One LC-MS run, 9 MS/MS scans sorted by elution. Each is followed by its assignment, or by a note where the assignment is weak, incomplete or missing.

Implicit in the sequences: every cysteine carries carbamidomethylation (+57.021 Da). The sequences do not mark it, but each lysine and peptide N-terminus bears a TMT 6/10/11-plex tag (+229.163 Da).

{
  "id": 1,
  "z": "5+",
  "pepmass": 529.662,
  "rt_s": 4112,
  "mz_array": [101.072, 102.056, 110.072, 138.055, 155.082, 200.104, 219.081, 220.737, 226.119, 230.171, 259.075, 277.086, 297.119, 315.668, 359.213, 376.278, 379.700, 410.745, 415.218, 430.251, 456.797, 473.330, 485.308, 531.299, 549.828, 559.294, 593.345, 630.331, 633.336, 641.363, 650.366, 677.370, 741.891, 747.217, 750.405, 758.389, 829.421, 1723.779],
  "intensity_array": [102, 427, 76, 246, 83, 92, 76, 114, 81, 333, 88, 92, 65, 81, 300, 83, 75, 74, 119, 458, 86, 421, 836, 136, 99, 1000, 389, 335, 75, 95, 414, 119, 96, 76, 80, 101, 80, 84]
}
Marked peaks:
559.29: b3
485.31: y7-98^2
430.25: b2
102.06: imm(E)
473.33: y2
650.37: y10-98^2
593.35: y9-98^2
630.33: b4
230.17: intact tag
359.21: b1
531.30: a3
101.07: imm(Q)
758.39: b5
549.83: y8-98^2
277.09: int(M[Oxidation]E)
200.10: int(AQ)
259.08: int(M[Oxidation]E-18)
456.80: y6-98^2
376.28: y1
829.42: b6
750.41: y12-98^2
219.08: int(AM[Oxidation])
Match: EAEAQAAM[Oxidation]EANSEGS[Phospho]LTRPK [70%] / EAEAQAAM[Oxidation]EANSEGSLT[Phospho]RPK [30%]
The peaks do not settle the modification site.
Protein's organism: Mus musculus

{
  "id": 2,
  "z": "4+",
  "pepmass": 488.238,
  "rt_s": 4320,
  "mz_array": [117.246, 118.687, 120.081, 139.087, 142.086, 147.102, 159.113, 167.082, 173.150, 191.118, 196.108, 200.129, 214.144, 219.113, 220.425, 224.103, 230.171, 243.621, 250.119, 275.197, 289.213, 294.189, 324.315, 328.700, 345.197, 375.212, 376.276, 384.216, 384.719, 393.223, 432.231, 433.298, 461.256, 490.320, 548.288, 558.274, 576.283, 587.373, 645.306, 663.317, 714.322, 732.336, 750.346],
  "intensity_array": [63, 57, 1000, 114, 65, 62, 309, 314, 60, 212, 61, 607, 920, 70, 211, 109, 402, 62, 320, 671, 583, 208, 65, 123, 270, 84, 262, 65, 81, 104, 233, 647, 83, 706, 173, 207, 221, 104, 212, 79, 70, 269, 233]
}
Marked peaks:
120.08: imm(F)
490.32: y3
433.30: y2
230.17: intact tag
345.20: b1
732.34: b6-18
376.28: y1
750.35: b6
432.23: b2
576.28: b4
191.12: int(FA-28)
645.31: b5-18
294.19: y4^2
558.27: b4-18
548.29: a4
328.70: y5-98^2
393.22: y6-98^2
587.37: y4
461.26: a3
663.32: b5
219.11: int(FA)
Match: DSGSSSVFAES[Phospho]PGGK [99%]
Mods: phosphorylation on S11
Calculated monoisotopic mass: 1948.9185 Da
Share of listed intensity explained: 54%
Bond coverage: 9 of 14
Protein's organism: Mus musculus
Residues the ladder does not order: G3-S4, V7-S11

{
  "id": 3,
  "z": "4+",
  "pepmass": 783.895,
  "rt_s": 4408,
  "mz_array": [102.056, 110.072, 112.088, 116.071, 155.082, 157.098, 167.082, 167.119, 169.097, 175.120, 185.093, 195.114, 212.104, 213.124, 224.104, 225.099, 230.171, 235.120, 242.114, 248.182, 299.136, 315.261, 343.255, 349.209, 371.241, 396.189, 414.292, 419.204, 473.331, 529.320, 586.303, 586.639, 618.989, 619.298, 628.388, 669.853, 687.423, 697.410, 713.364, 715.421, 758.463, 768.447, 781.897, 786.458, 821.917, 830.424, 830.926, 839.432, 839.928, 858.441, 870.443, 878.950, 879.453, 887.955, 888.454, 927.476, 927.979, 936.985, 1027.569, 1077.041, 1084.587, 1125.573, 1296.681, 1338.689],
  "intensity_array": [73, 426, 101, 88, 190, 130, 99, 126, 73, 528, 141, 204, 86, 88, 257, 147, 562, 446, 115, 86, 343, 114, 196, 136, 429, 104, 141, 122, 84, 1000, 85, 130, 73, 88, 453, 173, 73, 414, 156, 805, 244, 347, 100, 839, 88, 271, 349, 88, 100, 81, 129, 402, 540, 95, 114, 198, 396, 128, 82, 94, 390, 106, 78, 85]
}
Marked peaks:
529.32: b3
786.46: b6
715.42: b5
230.17: intact tag
879.45: y17-98^2 M+1
175.12: y1
628.39: b4
235.12: int(PH)
371.24: y3
110.07: imm(H)
697.41: b5-18
878.95: y17-98^2
927.98: y18-98^2 M+1
1084.59: b10
830.93: y16-98^2 M+1
768.45: b6-18
299.14: int(PSGG)
830.42: y16-98^2
224.10: int(PSG-18)
758.46: a6
195.11: int(PP)
927.48: y18-98^2
343.26: b1
155.08: int(GP)
669.85: y13-98^2
713.36: y14-98^2
225.10: int(HS)
185.09: int(PS)
414.29: b2
157.10: int(PS-28)
167.12: int(PP-28)
419.20: int(PPHS)
242.11: int(PSG)
315.26: a1
396.19: int(PSGGP)
112.09: imm(R-17)
781.90: y15-98^2
167.08: int(PS-18)
212.10: int(GGP)
1338.69: y13-98
1027.57: b9
169.10: int(AP)
687.42: a5
Match: LADVSAPSGGPPPPHSPYSGPPSRGS[Phospho]PVR [65%] / LADVSAPSGGPPPPHSPYSGPPS[Phospho]RGSPVR [15%] / LADVSAPSGGPPPPHSPYS[Phospho]GPPSRGSPVR [15%]
The peaks do not settle the modification site.
Protein's organism: Mus musculus

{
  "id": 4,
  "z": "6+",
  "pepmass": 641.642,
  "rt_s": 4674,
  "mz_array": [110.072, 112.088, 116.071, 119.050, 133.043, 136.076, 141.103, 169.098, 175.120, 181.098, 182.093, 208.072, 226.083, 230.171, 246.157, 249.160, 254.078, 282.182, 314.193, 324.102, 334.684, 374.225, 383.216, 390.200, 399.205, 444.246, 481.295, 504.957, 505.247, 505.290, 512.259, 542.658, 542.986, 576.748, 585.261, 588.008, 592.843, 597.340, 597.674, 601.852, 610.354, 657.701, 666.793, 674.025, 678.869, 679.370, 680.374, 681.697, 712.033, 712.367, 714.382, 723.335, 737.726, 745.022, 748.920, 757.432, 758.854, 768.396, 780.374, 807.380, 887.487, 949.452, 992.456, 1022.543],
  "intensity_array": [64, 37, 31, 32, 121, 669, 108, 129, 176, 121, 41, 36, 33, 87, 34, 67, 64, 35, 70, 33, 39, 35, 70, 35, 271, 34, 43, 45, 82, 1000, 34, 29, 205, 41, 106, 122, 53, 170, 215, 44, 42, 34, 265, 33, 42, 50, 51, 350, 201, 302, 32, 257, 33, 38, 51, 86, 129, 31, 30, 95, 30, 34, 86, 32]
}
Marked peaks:
505.29: b10^3
136.08: imm(Y)
399.21: y6^2
666.79: y10^2
723.34: y11^2
542.99: b11^3
175.12: y1
169.10: int(PA)
758.85: y12^2
133.04: imm(C(cam))
141.10: int(PA-28)
585.26: y9^2
807.38: y13^2
230.17: intact tag
992.46: y8-17
757.43: b10^2
505.25: y8^2
383.22: y3
314.19: b4^2
110.07: imm(H)
748.92: b10-17^2
610.35: b4-17
576.75: y9-17^2
334.68: y5^2
112.09: imm(R-17)
374.23: b2
282.18: int(PAL)
390.20: y6-18^2
246.16: y2
512.26: y4
324.10: int(YC)
887.49: int(PPYKGD)
780.37: y6-17
Match: SGPRPPYKGDIY[Phospho]CSDPALYCPDEREHAR [65%] / SGPRPPYKGDIYCS[Phospho]DPALYCPDEREHAR [30%]
The peaks do not settle the modification site.
Protein's organism: Mus musculus

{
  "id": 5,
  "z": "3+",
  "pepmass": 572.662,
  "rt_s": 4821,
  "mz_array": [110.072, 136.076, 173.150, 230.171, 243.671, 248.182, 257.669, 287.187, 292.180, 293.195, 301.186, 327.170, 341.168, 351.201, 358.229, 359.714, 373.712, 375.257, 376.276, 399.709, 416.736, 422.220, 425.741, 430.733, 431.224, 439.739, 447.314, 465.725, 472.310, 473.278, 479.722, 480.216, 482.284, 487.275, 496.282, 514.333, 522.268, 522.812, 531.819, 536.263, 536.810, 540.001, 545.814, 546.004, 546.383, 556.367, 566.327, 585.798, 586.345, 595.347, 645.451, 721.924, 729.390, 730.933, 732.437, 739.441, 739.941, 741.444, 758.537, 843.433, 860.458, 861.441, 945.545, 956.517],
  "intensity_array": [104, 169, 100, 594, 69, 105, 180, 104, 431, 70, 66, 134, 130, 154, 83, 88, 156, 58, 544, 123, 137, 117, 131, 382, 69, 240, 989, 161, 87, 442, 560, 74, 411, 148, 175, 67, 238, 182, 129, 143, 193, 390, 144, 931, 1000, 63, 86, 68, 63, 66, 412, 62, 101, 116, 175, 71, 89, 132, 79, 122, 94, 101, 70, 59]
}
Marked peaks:
546.38: y3
447.31: y2
230.17: intact tag
479.72: b5^2
376.28: y1
292.18: b3-98^2
645.45: y4
540.00: precursor-98^3
430.73: b5-98^2
536.81: b7-98^2
257.67: b2^2
136.08: imm(Y)
373.71: b4-98^2
487.28: b6-98^2
536.26: b6^2
341.17: b3^2
860.46: b5-98
358.23: b1
758.54: y5
585.80: b7^2
514.33: b2
586.35: b8-98^2
Match: QRS[Phospho]YNLVVAK [99%]
Mods: phosphorylation on S3
Calculated monoisotopic mass: 1714.9537 Da
Share of listed intensity explained: 53%
Bond coverage: 8 of 9
Protein's organism: Mus musculus
Residues the ladder does not order: Y4-N5

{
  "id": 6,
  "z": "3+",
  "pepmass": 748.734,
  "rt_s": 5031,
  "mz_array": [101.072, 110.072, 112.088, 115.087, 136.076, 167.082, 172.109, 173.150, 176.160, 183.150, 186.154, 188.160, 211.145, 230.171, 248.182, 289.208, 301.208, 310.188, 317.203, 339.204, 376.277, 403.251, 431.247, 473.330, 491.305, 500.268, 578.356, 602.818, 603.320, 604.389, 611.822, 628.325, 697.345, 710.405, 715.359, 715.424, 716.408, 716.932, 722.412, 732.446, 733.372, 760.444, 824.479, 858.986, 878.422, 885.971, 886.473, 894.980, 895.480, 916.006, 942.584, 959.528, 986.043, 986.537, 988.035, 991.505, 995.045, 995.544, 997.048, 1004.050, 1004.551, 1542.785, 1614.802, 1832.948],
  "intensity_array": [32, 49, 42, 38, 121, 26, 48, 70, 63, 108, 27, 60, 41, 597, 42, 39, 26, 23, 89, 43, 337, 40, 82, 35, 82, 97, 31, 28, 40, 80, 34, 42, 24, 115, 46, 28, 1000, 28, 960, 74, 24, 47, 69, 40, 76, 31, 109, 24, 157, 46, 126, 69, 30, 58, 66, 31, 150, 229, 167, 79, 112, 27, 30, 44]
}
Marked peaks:
230.17: intact tag
376.28: y1
942.58: y6
136.08: imm(Y)
500.27: b3-98
317.20: b1
431.25: b2
491.31: y2
604.39: y3
878.42: b6-98
732.45: y4
715.36: b5-98
339.20: int(PIQ)
628.33: b4-98
112.09: imm(R-17)
603.32: b9-98^2 M+1
403.25: a2
289.21: a1
101.07: imm(Q)
885.97: b14-98^2
578.36: y8^2
991.51: b7-98
602.82: b9-98^2
715.42: y4-17
Match: SNS[Phospho]QSYIGRPIQLDK [70%] / SNSQS[Phospho]YIGRPIQLDK [30%]
The peaks do not settle the modification site.
Protein's organism: Mus musculus

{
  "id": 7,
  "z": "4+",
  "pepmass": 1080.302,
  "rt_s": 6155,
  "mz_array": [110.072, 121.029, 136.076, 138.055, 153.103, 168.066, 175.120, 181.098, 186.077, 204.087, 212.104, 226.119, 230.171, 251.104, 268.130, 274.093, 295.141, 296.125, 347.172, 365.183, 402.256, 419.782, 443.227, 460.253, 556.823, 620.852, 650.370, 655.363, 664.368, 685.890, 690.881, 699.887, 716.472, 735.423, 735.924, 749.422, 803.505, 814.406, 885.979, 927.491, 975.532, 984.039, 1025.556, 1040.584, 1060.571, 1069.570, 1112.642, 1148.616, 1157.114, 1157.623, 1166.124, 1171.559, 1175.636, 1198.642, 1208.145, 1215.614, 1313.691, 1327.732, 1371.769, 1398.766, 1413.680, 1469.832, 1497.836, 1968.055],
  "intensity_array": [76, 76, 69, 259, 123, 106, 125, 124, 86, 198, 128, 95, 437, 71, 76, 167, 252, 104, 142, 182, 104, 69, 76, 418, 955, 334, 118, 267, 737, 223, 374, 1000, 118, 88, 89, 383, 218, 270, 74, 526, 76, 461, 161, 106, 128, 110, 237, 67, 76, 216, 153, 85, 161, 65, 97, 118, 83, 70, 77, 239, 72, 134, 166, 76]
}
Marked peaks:
699.89: b9^2
556.82: b6^2
664.37: b8^2
927.49: y8
984.04: y15^2
230.17: intact tag
460.25: y4
749.42: b10^2
690.88: b9-18^2
620.85: b7^2
814.41: y7
655.36: b8-18^2
1398.77: b9
1112.64: b6
803.51: b3
1497.84: b10
1025.56: y16-98^2
1166.12: y19-98^2
1469.83: a10
212.10: int(PN)
175.12: y1
716.47: b2
402.26: b3^2
226.12: int(PQ)
1171.56: y10
975.53: y15-17^2
443.23: y4-17
885.98: y13^2
1413.68: y12
1327.73: b8
Match: EKSPPDQSAVPNT[Phospho]PPST[Phospho]PVKLEEDLPQEPTSR [90%]
Mods: phosphorylation on T13 and phosphorylation on T17
Calculated monoisotopic mass: 4317.1427 Da
Share of listed intensity explained: 68%
Bond coverage: 15 of 31
Protein's organism: Mus musculus
Residues the ladder does not order: E1-K2, P4-D6, P11-T17, P18-V19, L21-E22, E23-D24, P26-E28, P29-S31

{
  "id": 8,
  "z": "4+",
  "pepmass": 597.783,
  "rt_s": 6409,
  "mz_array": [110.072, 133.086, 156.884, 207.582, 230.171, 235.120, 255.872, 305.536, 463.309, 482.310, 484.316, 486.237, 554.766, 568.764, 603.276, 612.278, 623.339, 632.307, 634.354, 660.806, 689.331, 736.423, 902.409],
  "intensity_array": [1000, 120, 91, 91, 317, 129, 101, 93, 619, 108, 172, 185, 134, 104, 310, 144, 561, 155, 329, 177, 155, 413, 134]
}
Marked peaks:
110.07: imm(H)
463.31: y2
623.34: y3
736.42: y4
230.17: intact tag
660.81: b12-98^2
689.33: b5
632.31: b4
612.28: b11-98^2
902.41: b8-98
235.12: int(PH)
568.76: b10-98^2
Match: GTEDGSGS[Phospho]PHSPPHLCSK [70%] / GTEDGSGSPHS[Phospho]PPHLCSK [15%] / GTEDGS[Phospho]GSPHSPPHLCSK [10%]
The peaks do not settle the modification site.
Protein's organism: Mus musculus

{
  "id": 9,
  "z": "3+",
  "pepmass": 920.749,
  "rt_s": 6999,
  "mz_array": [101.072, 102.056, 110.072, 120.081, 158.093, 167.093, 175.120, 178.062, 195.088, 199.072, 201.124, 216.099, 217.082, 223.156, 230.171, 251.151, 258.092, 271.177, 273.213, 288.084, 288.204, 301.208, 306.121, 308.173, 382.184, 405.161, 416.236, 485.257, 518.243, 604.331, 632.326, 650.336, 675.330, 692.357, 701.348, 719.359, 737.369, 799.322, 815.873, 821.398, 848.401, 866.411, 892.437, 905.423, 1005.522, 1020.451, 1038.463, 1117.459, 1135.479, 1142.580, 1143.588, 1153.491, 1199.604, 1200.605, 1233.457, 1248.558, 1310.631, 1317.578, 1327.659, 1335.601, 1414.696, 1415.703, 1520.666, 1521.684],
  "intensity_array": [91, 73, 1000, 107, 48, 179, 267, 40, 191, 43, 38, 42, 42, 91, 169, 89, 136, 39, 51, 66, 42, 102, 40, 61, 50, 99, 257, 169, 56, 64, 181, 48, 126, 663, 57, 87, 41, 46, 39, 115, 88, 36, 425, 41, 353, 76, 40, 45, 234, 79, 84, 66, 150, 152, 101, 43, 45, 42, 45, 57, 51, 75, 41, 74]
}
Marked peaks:
110.07: imm(H)
692.36: y5
892.44: y7
1005.52: y8
175.12: y1
416.24: b2
1135.48: b9-98
195.09: int(GH)
632.33: b4-98
167.09: int(GH-28)
485.26: b3-98
230.17: intact tag
1200.61: y10 M+1
1199.60: y10
258.09: int(PC)
675.33: y5-17
821.40: y6
120.08: imm(F)
301.21: b1
1233.46: b9
405.16: int(PCF)
223.16: int(HL-28)
101.07: imm(Q)
251.15: int(HL)
848.40: b6-98
719.36: b5-98
1143.59: y9 M+1
1142.58: y9
1020.45: b8-98
1415.70: y12 M+1
102.06: imm(E)
288.08: int(GDD)
308.17: int(GHL)
1335.60: b11-98
518.24: int(PCFL)
273.21: a1
1414.70: y12
158.09: y1-17
799.32: b5-18
1310.63: y11-17
1327.66: y11
199.07: int(SE-18)
1248.56: b10-98
217.08: int(SE)
216.10: int(SQ)
288.20: y2
905.42: b7-98
1520.67: b13-98
271.18: y2-17
201.12: int(LS)
Match: ADS[Phospho]FSEGDDLSQGHLAEPCFLR [70%] / ADSFS[Phospho]EGDDLSQGHLAEPCFLR [30%]
The peaks do not settle the modification site.
Protein's organism: Mus musculus

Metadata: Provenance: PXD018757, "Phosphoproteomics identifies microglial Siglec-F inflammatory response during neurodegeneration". Sample species: Mus musculus. Urea lysis, trypsin digestion, TMT 6/10-plex labelling, pTyr IP plus IMAC, pSer/pThr motif IP, high-pH fractionation, Fe-NTA; nanoLC-MS/MS on Q Exactive Plus/HF-X Orbitrap, HCD. Conditions of this sample: method: TMT labelled, phosphopeptide enrichment, LC-MS/MS. Proteins were subjected to digestion with trypsin. Ions fragmented via HCD.